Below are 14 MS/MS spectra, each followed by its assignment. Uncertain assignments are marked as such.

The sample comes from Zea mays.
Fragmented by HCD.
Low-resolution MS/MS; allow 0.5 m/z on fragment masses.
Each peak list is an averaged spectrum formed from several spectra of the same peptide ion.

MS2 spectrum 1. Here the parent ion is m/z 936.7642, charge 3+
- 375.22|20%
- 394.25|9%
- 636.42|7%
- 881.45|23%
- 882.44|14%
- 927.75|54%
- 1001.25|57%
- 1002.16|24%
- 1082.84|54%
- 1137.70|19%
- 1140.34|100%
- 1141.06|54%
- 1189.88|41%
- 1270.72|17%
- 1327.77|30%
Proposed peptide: GVNC[+57.0215]VDYFTGGDRPYLITGSDDSTAK (confidence 0.90)
Calculated monoisotopic mass: 2807.2708 Da
Fragment ions: y_21(2+) = 1140.34, y_19(2+) = 1001.25, y_18(2+) = 927.75, y_20(2+) = 1082.84, y_22(2+) = 1189.88, y_9 = 881.45, y_12 = 1270.72, y_9 M+1 = 882.44, y_6 = 636.42

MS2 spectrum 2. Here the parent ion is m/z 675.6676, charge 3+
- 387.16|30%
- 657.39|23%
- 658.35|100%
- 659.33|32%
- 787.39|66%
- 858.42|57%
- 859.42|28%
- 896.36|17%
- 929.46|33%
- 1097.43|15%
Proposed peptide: GAGPAAAEGVDEAAAEAAELVR (confidence 0.90)
Calculated monoisotopic mass: 2023.9811 Da
Fragment ions: y_6 = 658.35, y_7 = 787.39, y_8 = 858.42, y_9 = 929.46, y_6 M+1 = 659.33, y_3 = 387.16, y_8 M+1 = 859.42, b_11 = 896.36

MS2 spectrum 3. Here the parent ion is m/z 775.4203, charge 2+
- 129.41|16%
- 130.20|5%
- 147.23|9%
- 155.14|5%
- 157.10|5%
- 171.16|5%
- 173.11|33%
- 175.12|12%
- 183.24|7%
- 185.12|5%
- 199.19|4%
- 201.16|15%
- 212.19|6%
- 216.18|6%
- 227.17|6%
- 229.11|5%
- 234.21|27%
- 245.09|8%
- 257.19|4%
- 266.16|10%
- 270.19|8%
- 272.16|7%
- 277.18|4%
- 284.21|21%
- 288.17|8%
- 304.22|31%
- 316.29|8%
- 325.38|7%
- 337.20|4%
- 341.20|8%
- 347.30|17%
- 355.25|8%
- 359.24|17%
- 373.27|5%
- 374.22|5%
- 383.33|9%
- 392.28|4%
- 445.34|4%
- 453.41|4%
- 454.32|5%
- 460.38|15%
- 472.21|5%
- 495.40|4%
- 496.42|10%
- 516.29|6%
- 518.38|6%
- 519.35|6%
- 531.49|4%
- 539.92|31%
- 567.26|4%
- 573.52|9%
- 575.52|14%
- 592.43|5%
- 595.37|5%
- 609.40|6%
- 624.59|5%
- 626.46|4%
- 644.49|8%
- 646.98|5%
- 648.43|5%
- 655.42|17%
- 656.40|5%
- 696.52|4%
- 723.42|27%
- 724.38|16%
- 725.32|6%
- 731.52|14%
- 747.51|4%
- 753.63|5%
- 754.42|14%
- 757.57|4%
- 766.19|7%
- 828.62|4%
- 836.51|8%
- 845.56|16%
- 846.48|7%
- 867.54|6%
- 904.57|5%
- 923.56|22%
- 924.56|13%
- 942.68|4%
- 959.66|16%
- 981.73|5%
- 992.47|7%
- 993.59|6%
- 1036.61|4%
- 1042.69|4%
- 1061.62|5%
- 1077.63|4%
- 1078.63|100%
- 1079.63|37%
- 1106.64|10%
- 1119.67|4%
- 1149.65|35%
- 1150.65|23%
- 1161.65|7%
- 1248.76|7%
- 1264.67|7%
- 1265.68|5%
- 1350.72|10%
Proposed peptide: ISTVAPNLVHVDER (confidence 0.99)
Calculated monoisotopic mass: 1548.8260 Da
Fragment ions: y_9 = 1078.63, y_9 M+1 = 1079.63, y_10 = 1149.65, a_2 = 173.11, y_9(2+) = 539.92, y_2 = 304.22, y_10 M+1 = 1150.65, b_3-18 = 284.21, y_5 = 655.42, b_2 = 201.16, y_6 = 754.42, y_10(2+) = 575.52, y_1 = 175.12, b_4-18 = 383.33, y_11 = 1248.76, b_2-18 = 183.24, y_4 = 518.38, y_5 M+1 = 656.40, y_9-17 = 1061.62, b_5-18 = 454.32, a_4 = 373.27

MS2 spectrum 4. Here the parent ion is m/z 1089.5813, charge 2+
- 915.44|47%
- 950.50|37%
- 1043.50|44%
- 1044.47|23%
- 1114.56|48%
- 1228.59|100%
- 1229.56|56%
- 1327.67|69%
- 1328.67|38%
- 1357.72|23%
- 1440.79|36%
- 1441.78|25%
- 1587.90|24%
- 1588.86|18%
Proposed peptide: KLYGEFLVNAQGEDVVAGIR (confidence 0.90)
Calculated monoisotopic mass: 2177.1481 Da
Fragment ions: y_12 = 1228.59, y_13 = 1327.67, y_12 M+1 = 1229.56, y_11 = 1114.56, y_9 = 915.44, y_10 = 1043.50, y_13 M+1 = 1328.67, b_8 = 950.50, y_14 = 1440.79, y_14 M+1 = 1441.78, y_15 = 1587.90, y_10 M+1 = 1044.47, y_15 M+1 = 1588.86

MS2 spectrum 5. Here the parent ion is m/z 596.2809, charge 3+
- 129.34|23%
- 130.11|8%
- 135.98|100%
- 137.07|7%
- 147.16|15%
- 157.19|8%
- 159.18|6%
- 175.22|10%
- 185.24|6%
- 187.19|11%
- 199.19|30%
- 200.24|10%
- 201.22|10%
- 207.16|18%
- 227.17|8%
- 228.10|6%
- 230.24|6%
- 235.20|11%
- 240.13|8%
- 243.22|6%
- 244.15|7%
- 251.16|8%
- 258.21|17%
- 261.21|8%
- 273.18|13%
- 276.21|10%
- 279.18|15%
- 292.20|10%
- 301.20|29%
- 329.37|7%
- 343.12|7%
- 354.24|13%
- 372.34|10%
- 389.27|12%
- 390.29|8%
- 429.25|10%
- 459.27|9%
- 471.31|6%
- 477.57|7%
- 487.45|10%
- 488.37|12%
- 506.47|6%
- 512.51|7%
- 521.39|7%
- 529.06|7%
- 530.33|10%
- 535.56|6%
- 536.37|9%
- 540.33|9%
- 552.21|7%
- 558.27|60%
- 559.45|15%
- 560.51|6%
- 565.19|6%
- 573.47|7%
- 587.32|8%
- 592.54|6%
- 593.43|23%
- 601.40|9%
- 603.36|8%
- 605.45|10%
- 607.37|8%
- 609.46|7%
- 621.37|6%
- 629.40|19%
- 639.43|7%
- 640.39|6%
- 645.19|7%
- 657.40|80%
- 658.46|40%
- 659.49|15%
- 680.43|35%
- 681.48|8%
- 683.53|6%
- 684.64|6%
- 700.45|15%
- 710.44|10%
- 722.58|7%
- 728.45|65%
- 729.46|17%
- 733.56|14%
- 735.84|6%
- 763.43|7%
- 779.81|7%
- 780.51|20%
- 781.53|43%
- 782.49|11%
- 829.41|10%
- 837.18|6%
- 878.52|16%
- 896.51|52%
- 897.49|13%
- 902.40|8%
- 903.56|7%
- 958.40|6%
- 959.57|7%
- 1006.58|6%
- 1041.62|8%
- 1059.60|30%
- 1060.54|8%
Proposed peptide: HYAGEVAYDTSGFLEK (confidence 0.99)
Calculated monoisotopic mass: 1785.8210 Da
Fragment ions: imm. Y = 135.98, b_6 = 657.40, b_7 = 728.45, b_5 = 558.27, y_8 = 896.51, y_7 = 781.53, b_6 M+1 = 658.46, y_6 = 680.43, y_9 = 1059.60, b_2 = 301.20, y_5 = 593.43, a_6 = 629.40, b_7 M+1 = 729.46, y_2-18 = 258.21, y_8-18 = 878.52, y_1 = 147.16, b_5 M+1 = 559.45, y_8 M+1 = 897.49, a_2 = 273.18, b_3-18 = 354.24, y_3 = 389.27, y_7 M+1 = 782.49, b_3 or y_3-17 = 372.34, y_2 = 276.21, b_7-18 = 710.44, b_4 = 429.25, y_9(2+) or a_5 = 530.33, b_5-18 = 540.33, y_4 = 536.37, y_9 M+1 = 1060.54, y_6 M+1 = 681.48, b_6-18 = 639.43, y_7-18 = 763.43, b_9 = 1006.58

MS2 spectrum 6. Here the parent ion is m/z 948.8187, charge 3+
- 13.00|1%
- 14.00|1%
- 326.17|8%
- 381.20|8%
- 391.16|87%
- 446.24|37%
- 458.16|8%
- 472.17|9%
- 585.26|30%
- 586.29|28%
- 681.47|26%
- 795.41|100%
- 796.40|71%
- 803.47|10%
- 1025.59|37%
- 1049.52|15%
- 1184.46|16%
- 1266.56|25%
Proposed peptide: KAAGEEPLPEEDPSNPIFKPIPEPSR (confidence 0.60)
Fragment ions: y_7 = 795.41, y_5 = 585.26, y_6-17 = 681.47, b_12 = 1266.56

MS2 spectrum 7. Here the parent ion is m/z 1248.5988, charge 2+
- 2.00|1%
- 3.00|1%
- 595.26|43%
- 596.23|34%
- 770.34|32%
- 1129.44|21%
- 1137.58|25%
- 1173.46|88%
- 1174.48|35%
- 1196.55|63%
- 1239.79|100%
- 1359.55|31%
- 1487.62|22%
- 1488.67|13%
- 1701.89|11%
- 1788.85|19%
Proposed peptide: KAEEHLSTLQADTPYSEFHHR (confidence 0.90)
Calculated monoisotopic mass: 2495.1829 Da
Fragment ions: precursor-18(2+) = 1239.79, y_9 = 1173.46, b_5 = 595.26, y_9 M+1 = 1174.48, y_11 = 1359.55, b_10 = 1137.58, y_12 = 1487.62, y_15 = 1788.85, y_12 M+1 = 1488.67, y_14 = 1701.89

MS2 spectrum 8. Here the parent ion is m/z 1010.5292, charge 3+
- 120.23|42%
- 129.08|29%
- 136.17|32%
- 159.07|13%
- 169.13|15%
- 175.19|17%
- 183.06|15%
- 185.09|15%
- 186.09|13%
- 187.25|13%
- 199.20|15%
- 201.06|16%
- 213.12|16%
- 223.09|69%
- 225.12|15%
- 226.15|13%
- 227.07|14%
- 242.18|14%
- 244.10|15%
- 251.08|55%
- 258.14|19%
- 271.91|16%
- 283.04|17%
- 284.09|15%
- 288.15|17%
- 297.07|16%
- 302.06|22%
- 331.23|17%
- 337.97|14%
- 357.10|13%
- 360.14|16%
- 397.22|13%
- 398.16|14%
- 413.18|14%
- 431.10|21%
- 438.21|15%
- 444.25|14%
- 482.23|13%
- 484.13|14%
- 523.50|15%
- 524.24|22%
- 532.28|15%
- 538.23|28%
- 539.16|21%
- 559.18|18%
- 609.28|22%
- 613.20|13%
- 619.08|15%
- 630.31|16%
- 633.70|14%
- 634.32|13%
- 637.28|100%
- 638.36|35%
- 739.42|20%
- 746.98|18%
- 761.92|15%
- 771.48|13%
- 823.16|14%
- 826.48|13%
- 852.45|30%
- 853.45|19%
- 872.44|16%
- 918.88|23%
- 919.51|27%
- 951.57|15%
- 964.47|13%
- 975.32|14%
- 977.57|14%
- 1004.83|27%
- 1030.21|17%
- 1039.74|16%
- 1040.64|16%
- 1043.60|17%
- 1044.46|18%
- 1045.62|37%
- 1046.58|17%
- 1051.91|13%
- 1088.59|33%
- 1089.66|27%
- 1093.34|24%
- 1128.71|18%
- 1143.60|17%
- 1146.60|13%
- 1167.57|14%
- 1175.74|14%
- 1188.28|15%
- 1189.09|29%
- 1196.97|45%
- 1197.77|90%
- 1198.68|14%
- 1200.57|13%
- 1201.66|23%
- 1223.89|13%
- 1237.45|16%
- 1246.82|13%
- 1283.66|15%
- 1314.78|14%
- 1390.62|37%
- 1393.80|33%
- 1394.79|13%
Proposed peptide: HISEAVPGFEQAIQSYAIHVLSLTYQK (confidence 0.98)
Calculated monoisotopic mass: 3028.5658 Da
Fragment ions: b_6 = 637.28, a_2 = 223.09, b_2 = 251.08, y_21(2+) = 1196.97, imm. F = 120.23, y_25(2+) = 1390.62, b_6 M+1 = 638.36, y_9 = 1088.59, imm. Y = 136.17, y_7 = 852.45, y_1-18 = 129.08, b_5 = 538.23, precursor-18(3+) = 1004.83, y_10 = 1201.66, a_6 = 609.28, y_6 = 739.42, y_2-17 = 258.14, y_7 M+1 = 853.45, y_13(2+) = 761.92, y_3 = 438.21, y_8 = 951.57, a_11 = 1167.57, y_22(2+) = 1246.82

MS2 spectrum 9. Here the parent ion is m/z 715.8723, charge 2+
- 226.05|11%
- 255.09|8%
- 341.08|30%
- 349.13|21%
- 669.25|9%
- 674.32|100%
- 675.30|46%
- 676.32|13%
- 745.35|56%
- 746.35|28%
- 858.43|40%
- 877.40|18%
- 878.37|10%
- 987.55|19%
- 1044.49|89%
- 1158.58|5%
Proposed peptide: GDTIGELAPVETTK (confidence 0.90)
Calculated monoisotopic mass: 1429.7300 Da
Fragment ions: y_6 = 674.32, y_10 = 1044.49, y_7 = 745.35, y_6 M+1 = 675.30, y_8 = 858.43, y_7 M+1 = 746.35, y_3 = 349.13, y_9 = 987.55, b_7-17 = 669.25

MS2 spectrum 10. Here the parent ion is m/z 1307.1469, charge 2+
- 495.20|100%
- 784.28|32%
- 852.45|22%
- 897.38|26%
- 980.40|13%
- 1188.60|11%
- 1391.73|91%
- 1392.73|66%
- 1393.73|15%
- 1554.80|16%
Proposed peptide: IIETTQGQSTYPADQQMLIYQGK (confidence 0.60)
Fragment ions: y_4 = 495.20, y_12 = 1391.73, y_12 M+1 = 1392.73, y_7 = 852.45, y_13 = 1554.80, y_8 = 980.40

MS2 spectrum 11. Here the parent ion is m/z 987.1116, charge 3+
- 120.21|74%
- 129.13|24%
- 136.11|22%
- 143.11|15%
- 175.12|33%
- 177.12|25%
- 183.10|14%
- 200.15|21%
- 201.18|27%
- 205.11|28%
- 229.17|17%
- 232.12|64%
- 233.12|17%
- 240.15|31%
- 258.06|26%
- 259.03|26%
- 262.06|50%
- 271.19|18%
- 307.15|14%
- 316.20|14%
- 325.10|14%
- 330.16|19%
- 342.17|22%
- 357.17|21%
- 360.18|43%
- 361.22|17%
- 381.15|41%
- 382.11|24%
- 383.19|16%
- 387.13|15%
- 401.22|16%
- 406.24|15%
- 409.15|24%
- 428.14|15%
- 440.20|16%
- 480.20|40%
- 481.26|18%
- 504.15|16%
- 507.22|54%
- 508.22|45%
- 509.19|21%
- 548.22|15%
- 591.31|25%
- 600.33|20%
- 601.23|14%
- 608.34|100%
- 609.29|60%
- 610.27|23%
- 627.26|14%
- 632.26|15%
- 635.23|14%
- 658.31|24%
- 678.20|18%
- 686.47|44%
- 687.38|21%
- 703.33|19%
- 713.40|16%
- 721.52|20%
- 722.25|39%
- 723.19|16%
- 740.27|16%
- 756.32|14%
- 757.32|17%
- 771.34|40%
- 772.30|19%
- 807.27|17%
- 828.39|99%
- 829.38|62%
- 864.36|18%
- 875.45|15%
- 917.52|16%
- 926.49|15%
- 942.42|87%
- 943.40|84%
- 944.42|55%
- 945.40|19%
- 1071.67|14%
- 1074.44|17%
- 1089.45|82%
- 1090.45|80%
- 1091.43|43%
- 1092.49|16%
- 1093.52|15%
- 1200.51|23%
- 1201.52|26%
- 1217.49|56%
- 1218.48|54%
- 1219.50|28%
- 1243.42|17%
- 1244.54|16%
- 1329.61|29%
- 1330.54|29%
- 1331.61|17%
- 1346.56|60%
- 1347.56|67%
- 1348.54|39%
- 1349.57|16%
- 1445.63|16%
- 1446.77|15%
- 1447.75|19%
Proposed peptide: GFGFVTMSSAEEAGAAVEQFN[+0.9840]GYTFQGR (confidence 0.95)
Calculated monoisotopic mass: 2958.3130 Da
Fragment ions: y_5 = 608.34, y_7 = 828.39, y_8 = 943.40, y_9 = 1090.45, imm. F = 120.21, y_11 = 1347.56, y_2 = 232.12, y_7 M+1 = 829.38, y_8 M+1 = 944.42, y_4 = 507.22, y_10 = 1218.48, b_3 = 262.06, b_14(2+) = 686.47, y_9 M+1 = 1091.43, y_3 = 360.18, y_6 = 771.34, b_15(2+) or b_7-18 = 722.25, y_11 M+1 = 1348.54, y_1 = 175.12, y_11-17 = 1330.54, y_10 M+1 = 1219.50, b_2 = 205.11, y_10-17 = 1201.52, a_2 = 177.12, b_6-18 or y_5-17 = 591.31, b_4 = 409.15, y_10-18 = 1200.51, imm. Y = 136.11, y_3-18 = 342.17, y_6 M+1 = 772.30, b_16(2+) = 757.32, y_11-17 M+1 = 1331.61, b_12 = 1243.42, b_12 M+1 = 1244.54, b_7 = 740.27

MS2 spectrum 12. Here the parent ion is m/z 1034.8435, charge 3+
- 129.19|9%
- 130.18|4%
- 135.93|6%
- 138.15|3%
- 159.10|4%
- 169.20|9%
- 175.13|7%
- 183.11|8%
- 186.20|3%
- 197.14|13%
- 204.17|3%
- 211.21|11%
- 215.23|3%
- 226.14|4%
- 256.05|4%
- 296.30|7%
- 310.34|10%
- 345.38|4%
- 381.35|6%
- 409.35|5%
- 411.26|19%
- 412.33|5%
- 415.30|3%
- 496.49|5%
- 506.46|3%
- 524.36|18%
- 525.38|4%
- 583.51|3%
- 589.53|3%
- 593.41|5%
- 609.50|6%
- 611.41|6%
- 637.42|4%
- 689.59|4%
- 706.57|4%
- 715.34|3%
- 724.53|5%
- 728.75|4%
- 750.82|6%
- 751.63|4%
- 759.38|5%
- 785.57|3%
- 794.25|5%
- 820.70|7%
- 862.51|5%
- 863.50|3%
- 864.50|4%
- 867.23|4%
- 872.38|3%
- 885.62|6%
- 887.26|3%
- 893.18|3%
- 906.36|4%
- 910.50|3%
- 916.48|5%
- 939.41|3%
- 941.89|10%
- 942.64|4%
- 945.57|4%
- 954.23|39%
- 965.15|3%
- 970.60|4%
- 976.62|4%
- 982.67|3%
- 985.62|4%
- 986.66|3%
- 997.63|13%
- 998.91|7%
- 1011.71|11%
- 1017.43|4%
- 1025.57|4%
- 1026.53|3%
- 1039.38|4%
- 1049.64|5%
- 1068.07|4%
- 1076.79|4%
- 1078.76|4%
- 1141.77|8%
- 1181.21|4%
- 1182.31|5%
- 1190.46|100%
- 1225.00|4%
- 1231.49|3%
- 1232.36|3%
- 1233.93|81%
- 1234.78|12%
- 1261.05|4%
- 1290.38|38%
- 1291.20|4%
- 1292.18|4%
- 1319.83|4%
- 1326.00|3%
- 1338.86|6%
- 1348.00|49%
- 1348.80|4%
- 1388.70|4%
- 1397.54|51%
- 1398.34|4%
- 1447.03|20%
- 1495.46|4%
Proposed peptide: IPVVDISPFLDSSSQQQQRDEC[+57.0215]VEAVR (confidence 0.99)
Calculated monoisotopic mass: 3101.5088 Da
Fragment ions: y_20(2+) = 1190.46, y_21(2+) = 1233.93, y_24(2+) = 1397.54, y_23(2+) = 1348.00, y_16(2+) = 954.23, y_22(2+) = 1290.38, y_25(2+) = 1447.03, b_8(2+) = 411.26, b_5 = 524.36, y_26(3+) = 997.63, y_17(2+) = 1011.71, b_2 = 211.21, b_3 = 310.34, a_2 = 183.11, y_19(2+) = 1141.77, y_1 = 175.13, y_7 = 862.51, b_4 = 409.35, b_7 = 724.53, y_18(2+) = 1068.07, b_6 = 637.42, y_26(2+) = 1495.46, y_3 = 345.38, b_5 M+1 = 525.38, y_7 M+1 = 863.50, y_15(2+) = 910.50

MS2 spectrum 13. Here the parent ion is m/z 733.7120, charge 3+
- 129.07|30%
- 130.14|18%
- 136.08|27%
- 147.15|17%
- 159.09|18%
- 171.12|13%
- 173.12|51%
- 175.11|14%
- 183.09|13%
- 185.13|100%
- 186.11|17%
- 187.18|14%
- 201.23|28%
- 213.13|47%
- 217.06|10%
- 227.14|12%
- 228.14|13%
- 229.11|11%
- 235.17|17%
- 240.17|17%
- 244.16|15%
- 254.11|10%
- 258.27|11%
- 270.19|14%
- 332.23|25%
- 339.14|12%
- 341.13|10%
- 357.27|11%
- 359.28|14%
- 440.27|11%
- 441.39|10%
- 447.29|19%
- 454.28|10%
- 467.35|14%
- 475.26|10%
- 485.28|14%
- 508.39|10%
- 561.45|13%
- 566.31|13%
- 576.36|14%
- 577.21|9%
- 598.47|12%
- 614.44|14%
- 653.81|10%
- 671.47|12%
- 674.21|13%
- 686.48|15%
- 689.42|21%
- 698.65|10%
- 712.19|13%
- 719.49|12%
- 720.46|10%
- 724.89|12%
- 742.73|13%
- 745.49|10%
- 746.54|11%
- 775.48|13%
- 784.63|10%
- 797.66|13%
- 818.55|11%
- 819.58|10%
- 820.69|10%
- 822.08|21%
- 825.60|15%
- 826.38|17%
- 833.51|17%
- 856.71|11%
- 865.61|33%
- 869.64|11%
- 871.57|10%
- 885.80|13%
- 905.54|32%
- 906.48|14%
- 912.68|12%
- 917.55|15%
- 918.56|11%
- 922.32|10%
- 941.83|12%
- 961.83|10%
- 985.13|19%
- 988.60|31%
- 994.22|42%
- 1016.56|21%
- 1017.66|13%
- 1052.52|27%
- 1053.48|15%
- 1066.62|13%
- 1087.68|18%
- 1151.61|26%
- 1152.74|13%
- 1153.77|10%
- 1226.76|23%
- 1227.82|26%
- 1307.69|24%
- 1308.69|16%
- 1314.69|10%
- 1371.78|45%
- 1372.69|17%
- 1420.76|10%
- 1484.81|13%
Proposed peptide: IVGSLSGTLGYVM[+15.9949]SELEDGKK (confidence 0.99)
Calculated monoisotopic mass: 2198.1141 Da
Fragment ions: a_2 = 185.13, b_2 = 213.13, y_12 = 1371.78, y_19(2+) = 994.22, y_16(2+) = 865.61, y_8 = 905.54, imm. Y = 136.08, y_9 = 1052.52, y_10 = 1151.61, y_3 = 332.23, y_15(2+) = 822.08, y_6 = 689.42, y_4 = 447.29, y_12 M+1 = 1372.69, y_1 = 147.15, y_9 M+1 = 1053.48, y_12(2+) = 686.48, y_8 M+1 = 906.48, b_7 = 614.44, y_5 = 576.36, b_3 = 270.19, y_13 = 1484.81, y_10 M+1 = 1152.74, y_7 = 818.55, b_4 = 357.27, y_11 = 1314.69, y_17(2+) = 922.32

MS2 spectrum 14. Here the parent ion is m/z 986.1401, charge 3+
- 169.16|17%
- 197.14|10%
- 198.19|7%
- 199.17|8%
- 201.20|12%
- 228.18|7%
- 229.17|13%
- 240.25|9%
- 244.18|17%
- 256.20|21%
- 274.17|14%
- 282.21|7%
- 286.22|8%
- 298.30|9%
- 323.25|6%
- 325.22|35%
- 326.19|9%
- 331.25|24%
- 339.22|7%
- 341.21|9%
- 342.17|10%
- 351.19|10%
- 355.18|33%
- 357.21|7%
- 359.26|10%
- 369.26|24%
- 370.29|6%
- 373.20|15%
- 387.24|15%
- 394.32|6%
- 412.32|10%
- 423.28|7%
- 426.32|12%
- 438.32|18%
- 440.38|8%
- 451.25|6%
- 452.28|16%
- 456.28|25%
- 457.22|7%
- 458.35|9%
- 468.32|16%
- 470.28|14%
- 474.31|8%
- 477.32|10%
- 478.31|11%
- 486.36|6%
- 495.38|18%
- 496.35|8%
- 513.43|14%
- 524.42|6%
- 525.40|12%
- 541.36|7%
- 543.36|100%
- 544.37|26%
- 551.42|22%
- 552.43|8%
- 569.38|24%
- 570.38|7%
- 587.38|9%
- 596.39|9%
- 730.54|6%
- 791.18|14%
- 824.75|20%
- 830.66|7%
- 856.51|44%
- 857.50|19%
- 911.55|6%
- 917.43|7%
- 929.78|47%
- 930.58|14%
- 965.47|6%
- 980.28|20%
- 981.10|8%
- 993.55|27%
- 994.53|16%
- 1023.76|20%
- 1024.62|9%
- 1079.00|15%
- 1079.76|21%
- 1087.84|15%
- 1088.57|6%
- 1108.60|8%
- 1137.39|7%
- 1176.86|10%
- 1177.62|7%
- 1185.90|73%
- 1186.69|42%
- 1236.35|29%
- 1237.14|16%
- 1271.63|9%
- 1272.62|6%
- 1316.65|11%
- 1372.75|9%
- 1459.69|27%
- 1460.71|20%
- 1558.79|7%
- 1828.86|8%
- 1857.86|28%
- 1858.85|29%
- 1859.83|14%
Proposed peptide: IDGTVTPVQSTPTTVSTYDHPTDPDSPK (confidence 0.99)
Calculated monoisotopic mass: 2955.3985 Da
Fragment ions: y_5 = 543.36, y_22(2+) = 1185.90, y_17(2+) = 929.78, y_8 = 856.51, y_23(2+) = 1236.35, y_17 M+1 = 1858.85, y_17 = 1857.86, y_13 = 1459.69, y_9 = 993.55, y_5 M+1 = 544.37, y_3 = 331.25, b_4-18 = 369.26, b_6-18 = 569.38, y_13 M+1 = 1460.71, y_19(2+) = 1023.76, y_23(3+) = 824.75, y_8 M+1 = 857.50, y_2 = 244.18, y_9 M+1 = 994.53, b_5-18 = 468.32, b_4 = 387.24, y_20(2+) = 1087.84, b_2 = 229.17, a_2 = 201.20, y_5-18 = 525.40, a_4 = 359.26, y_11 = 1271.63, a_5 = 458.35, b_6 = 587.38, y_12 = 1372.75, y_10 = 1108.60, b_3 = 286.22, y_14 = 1558.79, b_6-18 M+1 = 570.38, y_15(2+) = 830.66, y_21(2+) = 1137.39, y_13(2+) = 730.54, b_4-18 M+1 = 370.29, b_9 = 911.55, y_11 M+1 = 1272.62, b_5 = 486.36